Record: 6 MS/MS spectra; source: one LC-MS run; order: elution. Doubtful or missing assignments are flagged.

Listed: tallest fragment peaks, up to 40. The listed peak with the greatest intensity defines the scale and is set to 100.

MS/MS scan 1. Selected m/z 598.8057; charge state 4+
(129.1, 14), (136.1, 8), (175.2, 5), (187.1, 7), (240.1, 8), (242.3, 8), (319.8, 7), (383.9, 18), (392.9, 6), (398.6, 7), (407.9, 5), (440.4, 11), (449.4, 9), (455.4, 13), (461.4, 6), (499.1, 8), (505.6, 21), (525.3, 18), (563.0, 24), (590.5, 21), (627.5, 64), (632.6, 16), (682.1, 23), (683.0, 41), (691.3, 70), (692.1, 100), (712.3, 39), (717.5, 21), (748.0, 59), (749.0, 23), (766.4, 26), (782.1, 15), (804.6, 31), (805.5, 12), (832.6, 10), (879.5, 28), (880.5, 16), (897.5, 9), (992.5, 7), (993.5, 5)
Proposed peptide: EQERLQLLQEDYNRTATQR as its M+1 isotope (prob. 90%)
Formula: C99H163N33O36 | Monoisotopic mass: 2390.1938 Da | Source protein: Rho guanine nucleotide exchange factor 12 (Arhgef12, Q8R4H2) | Residues: 216-234 | Protein's organism: Mus musculus
Peak identities: y1 175.2 | y9++ 563.0 | y10++ 627.5 | y11++ 691.3 | y11+++ 461.4 | y12++ 748.0 | y12+++ 499.1 | y13++ 804.6 | y17+++ 712.3 | b6++ 392.9 | b7 897.5 | b7++ 449.4 | b11++ 692.1 | b2-H2O 240.1 | b4-H2O 525.3 | b6-H2O 766.4 | b7-H2O 879.5 | y8++ or b8++ 505.6 | b11-H2O++ or y11-NH3++ 683.0 | Y immonium 136.1

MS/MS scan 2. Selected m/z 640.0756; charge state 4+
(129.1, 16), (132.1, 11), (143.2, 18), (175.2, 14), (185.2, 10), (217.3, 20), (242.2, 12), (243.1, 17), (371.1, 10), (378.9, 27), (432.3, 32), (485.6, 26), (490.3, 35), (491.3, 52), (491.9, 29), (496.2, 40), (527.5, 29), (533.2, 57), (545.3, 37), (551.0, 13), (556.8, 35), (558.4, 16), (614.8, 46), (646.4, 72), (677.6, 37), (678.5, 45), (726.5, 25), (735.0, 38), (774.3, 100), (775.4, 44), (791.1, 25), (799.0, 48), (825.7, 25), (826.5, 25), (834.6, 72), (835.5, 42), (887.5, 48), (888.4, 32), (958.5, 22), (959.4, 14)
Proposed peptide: IMQDHKEGSSLQNQALQTLQER as its M+3 isotope (prob. 90%)
Formula: C105H176N34O38S | Monoisotopic mass: 2553.2605 Da | Source protein: Golgin subfamily A member 5 (Golga5, Q9QYE6) | Residues: 330-351 | Protein's organism: Mus musculus
Peak identities: y1 175.2 | y3 432.3 | y4 545.3 | y5 646.4 | y6 774.3 | y7 887.5 | y8 958.5 | b12++ 677.6 | b13++ 735.0 | b13+++ 490.3 | b14++ 799.0 | b14+++ 533.2 | b15++ 834.6 | b15+++ 556.8 | b15-H2O++ 825.7 | y6 isotope 775.4 | y7 isotope 888.4 | y8 isotope 959.4

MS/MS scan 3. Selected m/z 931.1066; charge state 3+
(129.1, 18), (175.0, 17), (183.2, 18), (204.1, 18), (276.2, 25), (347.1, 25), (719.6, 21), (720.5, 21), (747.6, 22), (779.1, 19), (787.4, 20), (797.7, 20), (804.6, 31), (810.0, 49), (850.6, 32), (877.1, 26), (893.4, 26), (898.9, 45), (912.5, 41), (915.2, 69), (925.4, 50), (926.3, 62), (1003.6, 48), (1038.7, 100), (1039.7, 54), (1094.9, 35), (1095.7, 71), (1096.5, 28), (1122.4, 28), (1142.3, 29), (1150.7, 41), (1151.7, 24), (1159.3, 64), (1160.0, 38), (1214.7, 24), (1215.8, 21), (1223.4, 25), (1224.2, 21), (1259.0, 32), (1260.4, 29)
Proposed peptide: SGMAQQIAYEMHLEQQSEGELQKR (prob. 35%) or none of these (prob. 65%)
Peak identities: y1 175.0 | y17++ 1038.7 | y18++ 1094.9 | y19++ 1159.3 | y20++ 1223.4 | y21++ 1259.0 | b3 276.2 | b4 347.1 | b8 787.4 | b15-H2O++ 850.6 | precursor-H2O+++ 925.4

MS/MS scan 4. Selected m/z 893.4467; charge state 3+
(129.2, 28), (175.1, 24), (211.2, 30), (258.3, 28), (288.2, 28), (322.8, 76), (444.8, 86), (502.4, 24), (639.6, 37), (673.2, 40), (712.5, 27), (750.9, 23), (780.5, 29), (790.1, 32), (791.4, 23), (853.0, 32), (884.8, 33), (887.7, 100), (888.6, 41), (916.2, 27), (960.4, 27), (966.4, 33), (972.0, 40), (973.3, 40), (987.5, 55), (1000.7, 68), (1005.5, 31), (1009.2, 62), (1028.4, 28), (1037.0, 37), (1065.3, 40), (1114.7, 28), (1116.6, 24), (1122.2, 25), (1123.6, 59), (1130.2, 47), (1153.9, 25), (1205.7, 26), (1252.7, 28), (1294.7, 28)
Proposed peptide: FSALLEPSRFTAPQEDEDEARLR as its M+1 isotope (prob. 90%)
Formula: C116H181N33O40 | Monoisotopic mass: 2676.3144 Da | Source protein: Microtubule-associated serine/threonine-protein kinase 1 (Mast1, Q9R1L5) | Residues: 800-822 | Protein's organism: Mus musculus
Peak identities: y1 175.1 | y2 288.2 | y4++ 258.3 | y5++ 322.8 | y7++ 444.8 | y8++ 502.4 | y17++ 1009.2 | y17+++ 673.2 | y19++ 1130.2 | y20+++ or b21-H2O+++ 791.4 | y16++ or b17++ 960.4

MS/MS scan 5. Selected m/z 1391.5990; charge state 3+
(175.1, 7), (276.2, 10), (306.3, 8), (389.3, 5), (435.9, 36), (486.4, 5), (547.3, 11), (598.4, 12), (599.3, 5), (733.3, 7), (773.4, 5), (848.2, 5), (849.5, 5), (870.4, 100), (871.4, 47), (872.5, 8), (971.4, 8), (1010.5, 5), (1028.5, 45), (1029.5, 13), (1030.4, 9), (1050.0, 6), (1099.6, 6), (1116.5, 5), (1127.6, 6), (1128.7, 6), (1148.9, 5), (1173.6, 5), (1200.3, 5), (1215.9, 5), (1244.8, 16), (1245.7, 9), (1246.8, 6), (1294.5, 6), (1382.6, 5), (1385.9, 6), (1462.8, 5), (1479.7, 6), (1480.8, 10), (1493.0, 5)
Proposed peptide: HTSDYEDTDTEGGAYTDQELDETLNDEVGTPPESAITR as its M+1 isotope (prob. 60%) or HTSDYEDTDTEGGAYTDQELDETLN(deam)DEVGTPPESAITR (prob. 20%) or none of these (prob. 20%)
Source protein: Tight junction protein 1 (Tjp1, P39447) | Residues: 839-876 | Protein's organism: Mus musculus
Peak identities for the first candidate: y1 175.1 | y2 276.2 | y3 389.3 | y5 547.3 | y7 773.4 | y8 870.4 | y8++ 435.9 | y9 971.4 | y9++ 486.4 | y10 1028.5 | y11 1127.6 | y25++ 1382.6 | b6 733.3 | b7 848.2 | b11 1294.5 | b14 1479.7 | y10-H2O 1010.5 | y8 isotope 871.4 | y10 isotope 1029.5

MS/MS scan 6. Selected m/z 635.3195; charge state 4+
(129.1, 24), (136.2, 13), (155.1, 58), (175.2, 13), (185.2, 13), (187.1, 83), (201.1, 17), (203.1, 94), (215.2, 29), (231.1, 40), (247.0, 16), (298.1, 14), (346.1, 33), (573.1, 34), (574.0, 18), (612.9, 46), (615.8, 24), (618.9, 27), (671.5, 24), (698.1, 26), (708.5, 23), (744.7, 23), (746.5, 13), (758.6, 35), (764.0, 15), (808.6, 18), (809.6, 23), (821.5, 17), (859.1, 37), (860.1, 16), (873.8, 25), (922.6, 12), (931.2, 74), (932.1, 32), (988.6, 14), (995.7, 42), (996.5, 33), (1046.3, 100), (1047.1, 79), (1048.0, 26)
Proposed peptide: VMDVTEDEEEEIKLEINMLKK as its M+3 isotope (prob. 85%) or VMDVTEDEEEEIKLEIN(deam)MLKK as its M+2 isotope (prob. 10%)
Either deamidation, or the instrument picked a heavier isotope.
Formula: C108H183N25O40S2 | Monoisotopic mass: 2534.2496 Da
Peak identities for the first candidate: y6 746.5 | y8 988.6 | y10++ 615.8 | y12++ 744.7 | y14++ 873.8 | y15++ 931.2 | y16++ 995.7 | y17++ 1046.3 | b2 231.1 | b3 346.1 | y1-H2O 129.1 | a2 203.1

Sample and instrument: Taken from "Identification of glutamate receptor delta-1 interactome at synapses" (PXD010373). The sample is from Mus musculus. Synaptic membranes from P15 brains; IP with anti-GluD1 or rabbit IgG cross-linked to protein G magnetic beads; on-bead trypsin/LysC digestion, C18 StageTip; nanoLC C18 50 cm, 100 min gradient; Orbitrap Fusion, HCD, ion trap MS/MS. The peptides come from proteins digested with trypsin. Run on Orbitrap Fusion Lumos, fragmented with HCD. The fragment scans are low resolution (about ±0.5 m/z).